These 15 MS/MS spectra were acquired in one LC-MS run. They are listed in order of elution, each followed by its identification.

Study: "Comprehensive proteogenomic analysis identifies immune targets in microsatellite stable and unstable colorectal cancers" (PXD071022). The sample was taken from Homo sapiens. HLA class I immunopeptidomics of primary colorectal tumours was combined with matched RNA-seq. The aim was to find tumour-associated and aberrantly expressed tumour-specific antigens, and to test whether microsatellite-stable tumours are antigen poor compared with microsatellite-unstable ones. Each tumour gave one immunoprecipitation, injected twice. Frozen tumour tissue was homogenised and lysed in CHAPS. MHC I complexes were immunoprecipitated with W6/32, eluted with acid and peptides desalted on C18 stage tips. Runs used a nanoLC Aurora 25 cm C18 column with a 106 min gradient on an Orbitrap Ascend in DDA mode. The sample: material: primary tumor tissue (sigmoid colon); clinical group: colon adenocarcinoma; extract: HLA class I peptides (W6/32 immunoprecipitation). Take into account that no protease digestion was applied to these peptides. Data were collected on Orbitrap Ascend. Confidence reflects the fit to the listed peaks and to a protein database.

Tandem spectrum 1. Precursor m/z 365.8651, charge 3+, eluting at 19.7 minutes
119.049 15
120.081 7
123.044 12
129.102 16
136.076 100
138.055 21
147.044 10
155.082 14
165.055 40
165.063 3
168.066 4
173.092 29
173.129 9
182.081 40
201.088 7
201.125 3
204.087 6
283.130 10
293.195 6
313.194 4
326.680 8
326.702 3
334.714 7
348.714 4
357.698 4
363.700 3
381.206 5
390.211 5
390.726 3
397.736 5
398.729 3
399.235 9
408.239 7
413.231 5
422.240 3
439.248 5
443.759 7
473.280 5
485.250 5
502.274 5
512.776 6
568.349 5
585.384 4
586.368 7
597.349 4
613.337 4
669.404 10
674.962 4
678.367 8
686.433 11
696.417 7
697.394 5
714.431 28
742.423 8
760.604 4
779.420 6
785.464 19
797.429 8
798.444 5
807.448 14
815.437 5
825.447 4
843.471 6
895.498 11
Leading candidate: AEQRKTVTY
Confidence: 0.99
Alternatives: none found
Mods: none
Precursor mass error: +1.3 ppm
Bond coverage: 7 of 8
Stretches of unproven order: Q3-R4
Peak labels: 182.08 = y1 +Y; 283.13 = y2 +T; 895.50 = y7; 512.78 = y8^2 +E; 201.09 = b2 +AE; 485.25 = b4 +QR; 613.34 = b5 +K; 357.70 = b6^2 +T; 439.25 = y7-H2O^2; 173.09 = a2; 136.08 = immonium Y

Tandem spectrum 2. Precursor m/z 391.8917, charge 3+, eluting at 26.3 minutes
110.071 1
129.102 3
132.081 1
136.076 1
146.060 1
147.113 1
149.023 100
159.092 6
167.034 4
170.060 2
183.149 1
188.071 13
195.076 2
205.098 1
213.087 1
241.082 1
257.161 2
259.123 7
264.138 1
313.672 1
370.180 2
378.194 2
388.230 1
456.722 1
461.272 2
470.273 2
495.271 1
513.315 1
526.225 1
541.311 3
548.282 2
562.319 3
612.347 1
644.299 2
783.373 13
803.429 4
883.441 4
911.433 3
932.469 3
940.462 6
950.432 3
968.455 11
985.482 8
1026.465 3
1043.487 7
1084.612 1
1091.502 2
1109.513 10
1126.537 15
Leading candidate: AIREAATSNLK
Confidence: 0.90
Alternatives: none found
Mods: none
Precursor mass error: +1.6 ppm
Bond coverage: 6 of 10
Stretches of unproven order: A1-I2, R3-E4, S8-L10
Peak labels: 147.11 = y1 +K; 461.27 = y4 +SNL; 562.32 = y5 +T; 495.27 = y9^2; 470.27 = b4; 541.31 = b5 +A; 612.35 = b6 +A; 129.10 = y1-H2O; 1084.61 = y10-H2O; 513.32 = a5

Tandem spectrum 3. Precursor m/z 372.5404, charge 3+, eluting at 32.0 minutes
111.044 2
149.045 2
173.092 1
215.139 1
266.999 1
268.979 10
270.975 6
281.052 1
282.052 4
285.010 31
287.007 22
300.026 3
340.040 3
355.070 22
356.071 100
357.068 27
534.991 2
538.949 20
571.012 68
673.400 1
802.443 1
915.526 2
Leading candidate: AELEEQKRL
Confidence: 0.90
Alternatives: none found
Mods: none
Precursor mass error: +1.0 ppm
Bond coverage: 3 of 8
Stretches of unproven order: A1-E2, E5-L9
Peak labels: 673.40 = y5; 802.44 = y6 +E; 915.53 = y7 +L; 173.09 = a2

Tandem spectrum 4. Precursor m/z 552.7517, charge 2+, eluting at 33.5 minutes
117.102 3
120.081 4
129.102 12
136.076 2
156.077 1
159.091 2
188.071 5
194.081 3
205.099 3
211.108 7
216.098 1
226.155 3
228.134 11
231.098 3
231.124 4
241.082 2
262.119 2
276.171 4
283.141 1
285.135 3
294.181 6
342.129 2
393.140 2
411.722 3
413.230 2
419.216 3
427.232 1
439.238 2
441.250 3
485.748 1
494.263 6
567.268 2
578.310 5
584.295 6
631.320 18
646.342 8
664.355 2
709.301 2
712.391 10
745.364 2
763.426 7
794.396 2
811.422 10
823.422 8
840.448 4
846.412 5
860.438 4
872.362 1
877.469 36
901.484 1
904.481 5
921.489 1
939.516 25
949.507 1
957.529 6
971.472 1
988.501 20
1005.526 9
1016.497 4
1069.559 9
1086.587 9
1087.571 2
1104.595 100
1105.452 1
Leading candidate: EETNPKGSGW
Confidence: 0.90
Alternatives: none found
Mods: none
Precursor mass error: +0.4 ppm
Bond coverage: 5 of 9
Stretches of unproven order: P5-S8
Peak labels: 205.10 = y1 +W; 262.12 = y2 +G; 631.32 = y6; 745.36 = y7 +N; 846.41 = y8 +T; 241.08 = b2-H2O; 342.13 = b3-H2O; 231.10 = a2; 159.09 = immonium W
Apparently also in the isolation window: VQNGKHFKF [z=2] - 228.13 = b2; 294.18 = y2; 441.25 = y3; 578.31 = y4; 664.36 = b6; 763.43 = y6; 811.42 = b7; 877.47 = y7; 939.52 = b8; 1005.53 = y8

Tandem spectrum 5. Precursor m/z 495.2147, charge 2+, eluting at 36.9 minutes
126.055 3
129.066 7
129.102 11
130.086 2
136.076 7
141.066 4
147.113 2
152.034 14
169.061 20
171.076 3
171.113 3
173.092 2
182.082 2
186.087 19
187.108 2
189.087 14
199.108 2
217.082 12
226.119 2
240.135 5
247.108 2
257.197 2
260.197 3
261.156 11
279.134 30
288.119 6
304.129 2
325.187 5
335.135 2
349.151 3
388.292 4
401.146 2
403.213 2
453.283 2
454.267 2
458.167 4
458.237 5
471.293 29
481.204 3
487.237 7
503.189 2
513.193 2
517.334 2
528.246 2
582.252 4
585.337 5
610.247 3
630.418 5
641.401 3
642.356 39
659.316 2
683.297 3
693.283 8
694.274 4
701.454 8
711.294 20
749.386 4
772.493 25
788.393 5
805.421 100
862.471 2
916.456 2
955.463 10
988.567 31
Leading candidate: TPPGNDEPY
Confidence: 0.90
Alternatives: none found
Mods: none
Precursor mass error: +1.1 ppm
Bond coverage: 5 of 8
Stretches of unproven order: T1-P2, G4-D6
Peak labels: 182.08 = y1 +Y; 279.13 = y2 +P; 694.27 = y6; 199.11 = b2 +TP; 582.25 = b6; 711.29 = b7 +E; 693.28 = b7-H2O; 171.11 = a2; 683.30 = a7; 136.08 = immonium Y
Apparently also in the isolation window: SEAALEKKL [z=2] - 217.08 = b2; 260.20 = y2; 288.12 = b3; 388.29 = y3; 517.33 = y4; 630.42 = y5; 701.45 = y6; 772.49 = y7

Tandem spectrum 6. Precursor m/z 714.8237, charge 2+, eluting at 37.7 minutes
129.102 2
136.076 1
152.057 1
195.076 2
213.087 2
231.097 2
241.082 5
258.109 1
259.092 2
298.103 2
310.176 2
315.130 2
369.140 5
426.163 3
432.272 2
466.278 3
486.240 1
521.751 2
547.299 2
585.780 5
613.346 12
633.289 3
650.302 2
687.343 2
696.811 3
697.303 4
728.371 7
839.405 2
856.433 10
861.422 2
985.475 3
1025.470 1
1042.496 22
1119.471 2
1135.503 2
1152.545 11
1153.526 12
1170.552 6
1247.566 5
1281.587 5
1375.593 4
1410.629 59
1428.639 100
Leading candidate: EEQGEQDFRKY
Confidence: 0.99
Alternatives: none found
Mods: none
Precursor mass error: +0.8 ppm
Bond coverage: 10 of 10
Stretches of unproven order: none
Peak labels: 310.18 = y2 +KY; 466.28 = y3 +R; 613.35 = y4 +F; 728.37 = y5 +D; 856.43 = y6 +Q; 985.48 = y7 +E; 1042.50 = y8 +G; 521.75 = y8^2; 1170.55 = y9 +Q; 585.78 = y9^2; 650.30 = y10^2 +E; 259.09 = b2 +EE; 1119.47 = b9; 1247.57 = b10 +K; 839.41 = y6-NH3; 1025.47 = y8-NH3; 1152.55 = y9-H2O; 1153.53 = y9-NH3; 1281.59 = y10-H2O; 241.08 = b2-H2O; 369.14 = b3-H2O; 426.16 = b4-H2O; 231.10 = a2; 1428.64 = prec; 258.11 = int. EQ; 315.13 = int. EQG; 432.27 = int. FRK; 547.30 = int. DFRK; 136.08 = immonium Y

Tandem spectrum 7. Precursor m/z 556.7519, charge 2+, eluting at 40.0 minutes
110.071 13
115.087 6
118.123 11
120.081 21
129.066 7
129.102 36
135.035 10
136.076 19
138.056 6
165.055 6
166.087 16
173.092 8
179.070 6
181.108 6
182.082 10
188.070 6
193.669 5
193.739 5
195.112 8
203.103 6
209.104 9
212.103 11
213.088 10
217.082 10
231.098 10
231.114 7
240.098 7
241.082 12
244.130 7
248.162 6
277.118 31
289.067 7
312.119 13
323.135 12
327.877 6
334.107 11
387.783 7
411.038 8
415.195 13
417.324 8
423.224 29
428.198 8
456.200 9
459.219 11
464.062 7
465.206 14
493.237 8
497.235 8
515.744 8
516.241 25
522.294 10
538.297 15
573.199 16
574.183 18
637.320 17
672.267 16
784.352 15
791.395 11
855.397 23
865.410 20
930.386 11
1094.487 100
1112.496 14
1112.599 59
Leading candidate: QEAM(ox)DVKEF
Confidence: 0.99
Alternatives: none found
Mods: oxidation on M4
Precursor mass error: +3.3 ppm
Bond coverage: 6 of 8
Stretches of unproven order: Q1-E2, K7-E8
Peak labels: 166.09 = y1 +F; 423.22 = y3 +KE; 522.29 = y4 +V; 637.32 = y5 +D; 784.35 = y6 +M(ox); 855.40 = y7 +A; 428.20 = y7^2; 277.12 = y2-H2O; 791.40 = y7-CH4SO; 240.10 = b2-H2O; 241.08 = b2-NH3; 312.12 = b3-NH3; 573.20 = b5-H2O; 574.18 = b5-NH3; 672.27 = b6-H2O; 930.39 = b8-NH3; 465.21 = b8-H2O^2; 1112.50 = prec; 334.11 = int. AM(ox)D; 120.08 = immonium F

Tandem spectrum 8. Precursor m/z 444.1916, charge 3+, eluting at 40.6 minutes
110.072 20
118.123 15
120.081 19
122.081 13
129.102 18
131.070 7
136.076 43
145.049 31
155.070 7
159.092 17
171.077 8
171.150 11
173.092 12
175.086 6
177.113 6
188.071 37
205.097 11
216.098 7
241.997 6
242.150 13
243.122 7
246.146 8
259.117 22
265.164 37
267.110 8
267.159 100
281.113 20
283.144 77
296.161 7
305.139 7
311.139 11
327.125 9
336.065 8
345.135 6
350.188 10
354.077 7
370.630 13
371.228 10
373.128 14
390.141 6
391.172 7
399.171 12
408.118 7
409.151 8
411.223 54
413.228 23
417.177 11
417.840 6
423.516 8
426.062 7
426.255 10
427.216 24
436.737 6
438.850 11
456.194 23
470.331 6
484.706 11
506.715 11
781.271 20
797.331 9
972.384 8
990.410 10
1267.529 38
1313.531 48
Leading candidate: HEDRQMNTNW
Confidence: 0.90
Alternatives: none found
Mods: none
Precursor mass error: +0.7 ppm
Bond coverage: 5 of 9
Stretches of unproven order: H1-E2, D3-M6
Peak labels: 205.10 = y1 +W; 267.11 = b2 +HE; 797.33 = b6; 399.17 = b6^2; 456.19 = b7^2 +N; 506.72 = b8^2 +T; 110.07 = immonium H; 159.09 = immonium W

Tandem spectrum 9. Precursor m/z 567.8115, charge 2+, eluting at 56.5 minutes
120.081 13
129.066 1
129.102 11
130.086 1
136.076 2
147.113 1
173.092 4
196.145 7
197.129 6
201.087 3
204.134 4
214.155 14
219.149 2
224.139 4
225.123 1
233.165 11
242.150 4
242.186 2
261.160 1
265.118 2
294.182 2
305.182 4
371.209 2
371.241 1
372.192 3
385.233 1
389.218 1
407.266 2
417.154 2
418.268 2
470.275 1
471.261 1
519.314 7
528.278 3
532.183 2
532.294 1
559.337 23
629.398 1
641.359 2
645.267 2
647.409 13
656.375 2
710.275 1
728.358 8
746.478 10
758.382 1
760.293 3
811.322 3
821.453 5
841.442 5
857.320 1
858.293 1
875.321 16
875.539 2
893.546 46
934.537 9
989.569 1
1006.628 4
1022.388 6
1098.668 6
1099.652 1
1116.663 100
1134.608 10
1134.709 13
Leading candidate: AEIGNKDIKF
Confidence: 0.90
Alternatives: none found
Mods: none
Precursor mass error: +0.3 ppm
Bond coverage: 5 of 9
Stretches of unproven order: G4-D7, K9-F10
Peak labels: 294.18 = y2 +KF; 407.27 = y3 +I; 821.45 = y7; 934.54 = y8 +I; 532.29 = y9^2 +E; 201.09 = b2 +AE; 728.36 = b7; 841.44 = b8 +I; 173.09 = a2; 120.08 = immonium F
Apparently also in the isolation window: QIFVKTLTGK [z=2] - 147.11 = y1; 204.13 = y2; 242.15 = b2; 305.18 = y3; 389.22 = b3; 418.27 = y4; 519.31 = y5; 647.41 = y6; 746.48 = y7; 893.55 = y8; 1006.63 = y9

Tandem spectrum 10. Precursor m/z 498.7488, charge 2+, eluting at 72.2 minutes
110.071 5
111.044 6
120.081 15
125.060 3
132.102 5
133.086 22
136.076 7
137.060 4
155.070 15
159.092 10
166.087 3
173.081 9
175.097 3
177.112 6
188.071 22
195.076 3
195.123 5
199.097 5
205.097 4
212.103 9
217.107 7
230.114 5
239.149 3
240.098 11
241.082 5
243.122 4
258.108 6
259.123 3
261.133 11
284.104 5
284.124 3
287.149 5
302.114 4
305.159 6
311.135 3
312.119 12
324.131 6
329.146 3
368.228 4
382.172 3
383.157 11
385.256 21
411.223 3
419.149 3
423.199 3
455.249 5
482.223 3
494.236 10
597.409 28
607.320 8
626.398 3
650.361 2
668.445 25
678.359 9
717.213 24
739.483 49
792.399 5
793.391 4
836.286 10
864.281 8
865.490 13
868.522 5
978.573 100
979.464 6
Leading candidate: GEHVALANW
Confidence: 0.90
Alternatives: none found
Mods: none
Precursor mass error: +0.6 ppm
Bond coverage: 6 of 8
Stretches of unproven order: G1-H3
Peak labels: 205.10 = y1 +W; 324.13 = b3 +GEH; 423.20 = b4 +V; 212.10 = b4^2; 494.24 = b5 +A; 607.32 = b6 +L; 678.36 = b7 +A; 792.40 = b8 +N; 302.11 = y2-NH3; 650.36 = a7; 110.07 = immonium H; 159.09 = immonium W
Apparently also in the isolation window: QEAAVIPRL [z=2] - 132.10 = y1; 258.11 = b2; 329.15 = b3; 385.26 = y3; 597.41 = y5; 668.45 = y6; 739.48 = y7; 865.49 = b8; 868.52 = y8

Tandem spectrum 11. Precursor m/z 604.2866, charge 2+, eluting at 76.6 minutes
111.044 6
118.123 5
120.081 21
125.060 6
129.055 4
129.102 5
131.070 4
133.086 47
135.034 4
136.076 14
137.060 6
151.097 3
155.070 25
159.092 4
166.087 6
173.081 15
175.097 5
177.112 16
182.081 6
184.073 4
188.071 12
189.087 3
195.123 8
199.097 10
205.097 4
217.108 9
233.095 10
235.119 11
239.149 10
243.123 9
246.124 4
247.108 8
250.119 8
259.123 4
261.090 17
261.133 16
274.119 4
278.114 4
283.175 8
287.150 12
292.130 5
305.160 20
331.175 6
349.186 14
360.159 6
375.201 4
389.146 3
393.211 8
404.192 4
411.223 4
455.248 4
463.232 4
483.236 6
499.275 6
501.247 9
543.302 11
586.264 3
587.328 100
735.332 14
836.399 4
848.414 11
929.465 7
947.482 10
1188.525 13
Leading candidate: MEVLTDKEGW
Confidence: 0.90
Alternatives: none found
Mods: none
Precursor mass error: -0.4 ppm
Bond coverage: 4 of 9
Stretches of unproven order: M1-E2, T5-G9
Peak labels: 205.10 = y1 +W; 735.33 = y6; 848.41 = y7 +L; 947.48 = y8 +V; 261.09 = b2 +ME; 360.16 = b3 +V; 501.25 = y4-H2O; 929.47 = y8-H2O; 233.10 = a2; 159.09 = immonium W

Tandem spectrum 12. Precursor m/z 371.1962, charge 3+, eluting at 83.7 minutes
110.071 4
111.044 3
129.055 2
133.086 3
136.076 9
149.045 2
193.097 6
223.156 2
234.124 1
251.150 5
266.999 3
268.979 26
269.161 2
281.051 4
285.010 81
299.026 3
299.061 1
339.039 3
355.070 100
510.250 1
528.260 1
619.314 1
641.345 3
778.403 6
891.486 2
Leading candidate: GYLHIQMHL
Confidence: 0.90
Alternatives: none found
Mods: none
Precursor mass error: +2.1 ppm
Bond coverage: 5 of 8
Stretches of unproven order: G1-Y2, Q6-M7, H8-L9
Peak labels: 269.16 = y2 +HL; 528.26 = y4 +QM; 641.35 = y5 +I; 778.40 = y6 +H; 891.49 = y7 +L; 251.15 = y2-H2O; 510.25 = y4-H2O; 193.10 = a2; 110.07 = immonium H; 136.08 = immonium Y

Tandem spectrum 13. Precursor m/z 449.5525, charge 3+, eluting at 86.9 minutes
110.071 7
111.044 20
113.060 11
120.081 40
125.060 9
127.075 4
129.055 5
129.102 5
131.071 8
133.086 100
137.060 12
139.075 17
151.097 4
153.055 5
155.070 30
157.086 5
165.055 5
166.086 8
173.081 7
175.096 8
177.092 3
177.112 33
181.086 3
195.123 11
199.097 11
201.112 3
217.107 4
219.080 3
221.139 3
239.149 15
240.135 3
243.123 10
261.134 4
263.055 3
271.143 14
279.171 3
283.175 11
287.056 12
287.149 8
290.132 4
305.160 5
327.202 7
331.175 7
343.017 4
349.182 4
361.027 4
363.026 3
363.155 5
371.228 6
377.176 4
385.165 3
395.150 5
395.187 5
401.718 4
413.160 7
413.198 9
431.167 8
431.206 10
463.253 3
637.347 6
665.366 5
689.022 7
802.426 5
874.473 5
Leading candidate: KEIFFHYSEF
Confidence: 0.90
Alternatives: none found
Mods: none
Precursor mass error: +1.0 ppm
Bond coverage: 4 of 9
Stretches of unproven order: K1-I3, Y7-E9
Peak labels: 166.09 = y1 +F; 371.23 = b3 +KEI; 665.37 = b5 +FF; 802.43 = b6 +H; 401.72 = b6^2; 240.14 = b2-H2O; 177.11 = b3-H2O^2; 110.07 = immonium H; 120.08 = immonium F

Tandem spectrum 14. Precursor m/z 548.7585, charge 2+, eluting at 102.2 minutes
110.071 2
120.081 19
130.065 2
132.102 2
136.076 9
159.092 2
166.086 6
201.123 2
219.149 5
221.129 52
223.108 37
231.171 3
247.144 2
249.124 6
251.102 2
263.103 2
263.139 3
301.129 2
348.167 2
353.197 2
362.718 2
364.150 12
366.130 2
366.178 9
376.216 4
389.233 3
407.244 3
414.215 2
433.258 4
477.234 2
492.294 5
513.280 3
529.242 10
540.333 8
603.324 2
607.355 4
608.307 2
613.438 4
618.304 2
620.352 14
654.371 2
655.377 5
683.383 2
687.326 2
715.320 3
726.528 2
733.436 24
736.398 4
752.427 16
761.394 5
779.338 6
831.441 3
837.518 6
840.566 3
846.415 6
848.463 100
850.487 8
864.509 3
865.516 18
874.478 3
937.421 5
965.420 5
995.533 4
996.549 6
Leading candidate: SYDIHYWI
Confidence: 0.90
Alternatives: none found
Mods: none
Precursor mass error: -0.1 ppm
Bond coverage: 5 of 7
Stretches of unproven order: S1-Y2, H5-Y6
Peak labels: 132.10 = y1 +I; 618.30 = y4 +HYW; 846.42 = y6 +DI; 251.10 = b2 +SY; 366.13 = b3 +D; 779.34 = b6 +IHY; 965.42 = b7 +W; 223.11 = a2; 937.42 = a7; 110.07 = immonium H; 136.08 = immonium Y; 159.09 = immonium W
Apparently also in the isolation window: TFDLQRIGF [z=2] - 166.09 = y1; 249.12 = b2; 364.15 = b3; 477.23 = b4; 492.29 = y4; 620.35 = y5; 733.44 = y6; 761.39 = b6; 848.46 = y7; 874.48 = b7; 995.53 = y8

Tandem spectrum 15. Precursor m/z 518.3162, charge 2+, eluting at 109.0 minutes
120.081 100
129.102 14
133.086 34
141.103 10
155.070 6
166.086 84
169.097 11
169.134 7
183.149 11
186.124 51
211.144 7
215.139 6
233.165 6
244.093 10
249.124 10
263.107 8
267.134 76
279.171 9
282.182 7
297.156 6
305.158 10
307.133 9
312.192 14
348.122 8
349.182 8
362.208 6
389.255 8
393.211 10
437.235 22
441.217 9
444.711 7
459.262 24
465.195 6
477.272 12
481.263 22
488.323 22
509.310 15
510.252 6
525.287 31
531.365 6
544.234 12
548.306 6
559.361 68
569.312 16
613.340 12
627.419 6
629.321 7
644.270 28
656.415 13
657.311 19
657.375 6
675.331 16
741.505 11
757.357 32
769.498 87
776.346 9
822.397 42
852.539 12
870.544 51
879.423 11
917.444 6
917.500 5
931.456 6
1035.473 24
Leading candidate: KFLVAPLTF
Confidence: 0.99
Alternatives: none found
Mods: none
Precursor mass error: +1.3 ppm
Bond coverage: 6 of 8
Stretches of unproven order: K1-L3
Peak labels: 166.09 = y1 +F; 267.13 = y2 +T; 477.27 = y4 +PL; 548.31 = y5 +A; 389.26 = b3 +KFL; 488.32 = b4 +V; 559.36 = b5 +A; 656.42 = b6 +P; 769.50 = b7 +L; 870.54 = b8 +T; 249.12 = y2-H2O; 362.21 = y3-H2O; 459.26 = y4-H2O; 852.54 = b8-H2O; 531.37 = a5; 741.51 = a7; 509.31 = prec-H2O^2; 141.10 = int. AP-CO; 169.10 = int. AP; 183.15 = int. PL-CO; 211.14 = int. PL; 215.14 = int. LT; 282.18 = int. APL; 312.19 = int. PLT; 120.08 = immonium F